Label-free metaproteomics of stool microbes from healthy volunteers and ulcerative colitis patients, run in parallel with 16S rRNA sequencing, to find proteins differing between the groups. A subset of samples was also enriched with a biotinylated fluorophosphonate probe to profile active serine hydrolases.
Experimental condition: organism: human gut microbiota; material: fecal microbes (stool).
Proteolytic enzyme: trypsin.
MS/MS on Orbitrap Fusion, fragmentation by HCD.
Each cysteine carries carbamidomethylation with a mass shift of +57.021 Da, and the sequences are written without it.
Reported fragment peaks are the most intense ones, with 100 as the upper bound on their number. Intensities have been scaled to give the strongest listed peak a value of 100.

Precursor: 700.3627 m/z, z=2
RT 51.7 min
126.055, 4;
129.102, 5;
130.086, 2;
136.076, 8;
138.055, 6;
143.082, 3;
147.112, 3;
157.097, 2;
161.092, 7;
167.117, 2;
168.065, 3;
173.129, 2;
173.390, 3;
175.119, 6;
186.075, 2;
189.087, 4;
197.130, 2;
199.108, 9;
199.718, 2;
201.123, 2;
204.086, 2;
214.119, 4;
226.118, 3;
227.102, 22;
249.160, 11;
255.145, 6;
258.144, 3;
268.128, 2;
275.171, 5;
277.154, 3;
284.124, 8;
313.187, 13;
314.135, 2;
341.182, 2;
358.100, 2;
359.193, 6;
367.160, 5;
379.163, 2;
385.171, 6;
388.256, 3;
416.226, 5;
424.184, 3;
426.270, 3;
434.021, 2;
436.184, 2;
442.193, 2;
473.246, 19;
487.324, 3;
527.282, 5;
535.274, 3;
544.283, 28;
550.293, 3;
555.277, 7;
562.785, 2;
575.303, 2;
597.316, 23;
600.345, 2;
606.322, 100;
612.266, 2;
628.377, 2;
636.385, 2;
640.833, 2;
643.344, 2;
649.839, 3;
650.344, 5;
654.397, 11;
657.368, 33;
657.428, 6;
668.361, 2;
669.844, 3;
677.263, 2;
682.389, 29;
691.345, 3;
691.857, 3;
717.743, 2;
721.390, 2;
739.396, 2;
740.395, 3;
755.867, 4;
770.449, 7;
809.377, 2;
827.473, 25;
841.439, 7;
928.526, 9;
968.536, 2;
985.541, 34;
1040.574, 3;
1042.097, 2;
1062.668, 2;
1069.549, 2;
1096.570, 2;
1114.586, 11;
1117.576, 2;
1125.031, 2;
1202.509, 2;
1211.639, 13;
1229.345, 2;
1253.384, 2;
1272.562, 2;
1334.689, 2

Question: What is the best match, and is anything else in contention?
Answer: TSPEGTGIIAGGPSR 99%

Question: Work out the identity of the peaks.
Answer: 161.092: a2 | 175.119: y1 | 189.087: b2 | 199.108: internal-PE-CO | 227.102: internal-PE | 258.144: a3 | 268.128: b3-H2O | 284.124: internal-PEG | 314.135: internal-SPE | 385.171: internal-PEGT | 416.226: y4 | 442.193: internal-PEGTG | 473.246: y5 | 544.283: y6 | 555.277: internal-PEGTGI | 597.316: y13-H2O²⁺ | 606.322: y13²⁺ | 612.266: b7-H2O | 640.833: y14-H2O²⁺ | 649.839: y14²⁺ | 657.368: y7 | 770.449: y8 | 827.473: y9 | 928.526: y10 | 985.541: y11 | 1096.570: y12-H2O | 1114.586: y12 | 1211.639: y13

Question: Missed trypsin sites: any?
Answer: The peptide contains none.

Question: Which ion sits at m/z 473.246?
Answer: Ion: y5. m/z: 473.246. Corresponds to the last 5 residues (GGPSR), charge 1+.

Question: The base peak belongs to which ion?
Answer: The signal at m/z 606.322 corresponds to y13²⁺, namely the last 13 residues (PEGTGIIAGGPSR), charge 2+.

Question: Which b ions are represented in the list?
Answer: b2.